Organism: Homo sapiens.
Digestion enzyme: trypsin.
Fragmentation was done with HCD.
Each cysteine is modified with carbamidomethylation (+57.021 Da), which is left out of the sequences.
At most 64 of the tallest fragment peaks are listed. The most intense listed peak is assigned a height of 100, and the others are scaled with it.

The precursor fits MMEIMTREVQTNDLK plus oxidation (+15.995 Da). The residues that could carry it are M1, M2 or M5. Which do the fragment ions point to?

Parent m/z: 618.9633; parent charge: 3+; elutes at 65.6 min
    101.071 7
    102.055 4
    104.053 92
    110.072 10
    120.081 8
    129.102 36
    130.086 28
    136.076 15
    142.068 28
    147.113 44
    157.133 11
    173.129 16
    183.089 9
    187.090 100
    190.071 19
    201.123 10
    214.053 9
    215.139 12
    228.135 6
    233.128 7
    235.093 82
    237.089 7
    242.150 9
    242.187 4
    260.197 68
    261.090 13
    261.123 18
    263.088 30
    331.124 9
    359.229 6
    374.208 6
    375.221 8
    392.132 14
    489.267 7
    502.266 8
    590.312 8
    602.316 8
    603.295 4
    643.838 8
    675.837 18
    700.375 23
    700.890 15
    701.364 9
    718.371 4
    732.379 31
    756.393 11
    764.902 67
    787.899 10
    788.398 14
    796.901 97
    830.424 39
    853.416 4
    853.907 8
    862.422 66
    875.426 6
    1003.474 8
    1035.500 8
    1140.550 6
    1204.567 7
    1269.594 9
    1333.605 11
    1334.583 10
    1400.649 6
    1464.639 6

The answer is M5, corresponding to MMEIM[Oxidation]TREVQTNDLK. A modification at M5 accounts for b2 at 263.088, y12++ at 732.379 and y13++ at 796.901, whereas one at M2 does not. When tested against y12++ at 732.379, y13++ at 796.901 and y14++ at 862.422, the placement at M5 holds and the placement at M1 does not.

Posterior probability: 99%
Marked peaks:
796.901 → y13++
104.053 → imm M
235.093 → a2
260.197 → y2
764.902 → y13-CH4SO++
862.422 → y14++
147.113 → y1
830.424 → y14-CH4SO++
129.102 → y1-H2O
732.379 → y12++
263.088 → b2
130.086 → y1-NH3
700.375 → y12-CH4SO++
675.837 → y11++
788.398 → y13-H2O++ M+1
392.132 → b3
261.090 → internal-ME
787.899 → y13-H2O++
331.124 → internal-TND
602.316 → y10++
643.838 → y11-CH4SO++
375.221 → y3
853.907 → y14-NH3++
590.312 → y5
489.267 → y4
101.071 → imm Q
228.135 → internal-VQ
242.187 → y2-H2O
102.055 → imm E
853.416 → y14-H2O++
718.371 → y6